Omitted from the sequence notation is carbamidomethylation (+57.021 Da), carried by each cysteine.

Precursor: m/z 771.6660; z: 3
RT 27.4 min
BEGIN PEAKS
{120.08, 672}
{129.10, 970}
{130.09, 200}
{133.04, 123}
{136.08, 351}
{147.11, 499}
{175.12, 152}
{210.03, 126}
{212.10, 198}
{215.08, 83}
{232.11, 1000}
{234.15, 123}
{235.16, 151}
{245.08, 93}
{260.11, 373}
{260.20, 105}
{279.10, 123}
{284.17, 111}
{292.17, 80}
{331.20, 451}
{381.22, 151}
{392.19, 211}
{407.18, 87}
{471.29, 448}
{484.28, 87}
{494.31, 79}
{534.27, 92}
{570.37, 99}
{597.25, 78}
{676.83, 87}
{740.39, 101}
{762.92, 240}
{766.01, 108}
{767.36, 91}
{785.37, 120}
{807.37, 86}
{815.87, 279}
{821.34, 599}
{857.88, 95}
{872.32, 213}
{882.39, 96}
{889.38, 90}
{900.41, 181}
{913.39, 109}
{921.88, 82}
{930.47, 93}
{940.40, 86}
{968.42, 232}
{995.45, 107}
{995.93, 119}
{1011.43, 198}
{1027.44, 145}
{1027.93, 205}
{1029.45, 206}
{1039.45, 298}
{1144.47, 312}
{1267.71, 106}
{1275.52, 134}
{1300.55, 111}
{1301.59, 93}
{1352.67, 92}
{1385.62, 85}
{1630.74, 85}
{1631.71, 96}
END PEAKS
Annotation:
y1 +K	147.11
y2 +S	234.15
y3 +P	331.20
y13^2	767.36
y14 +P	1630.74
y14^2	815.87
y15^2 +M(+15.99)	889.38
y17^2 +FE	1027.44
b2 +CV	260.11
b3 +F	407.18
y1-18	129.10
y1-17	130.09
y14-17^2	807.37
y17-64^2	995.45
a1	133.04
a2	232.11
immonium F	120.08
y17^2 M+1	1027.93
Assignment: CVFEM(+15.99)PNENDKLNDMEPSK (0.90)
Formula: C95H149N25O36S3 | Theoretical neutral mass: 2311.9759 Da | Precursor mass error: +0.1 ppm | Bonds covered: 8 of 18 | Neutral mass: 2311.976 Da | Order taken from the database: C1-V2, N7-E16

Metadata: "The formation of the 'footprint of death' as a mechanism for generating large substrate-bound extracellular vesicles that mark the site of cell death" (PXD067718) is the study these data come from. The biological material was derived from Homo sapiens. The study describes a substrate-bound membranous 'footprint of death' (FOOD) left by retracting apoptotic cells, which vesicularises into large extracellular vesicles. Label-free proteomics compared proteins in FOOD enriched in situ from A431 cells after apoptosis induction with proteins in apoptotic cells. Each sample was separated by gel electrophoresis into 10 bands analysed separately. The sample: strain: A431; treatment: BH3-mimetic cocktail (ABT-737 plus S63845); dose: 2.5 µM ABT-737, 0.5 µM S63845. The protease here was trypsin. Spectra were acquired by HCD fragmentation; the instrument was Orbitrap Eclipse.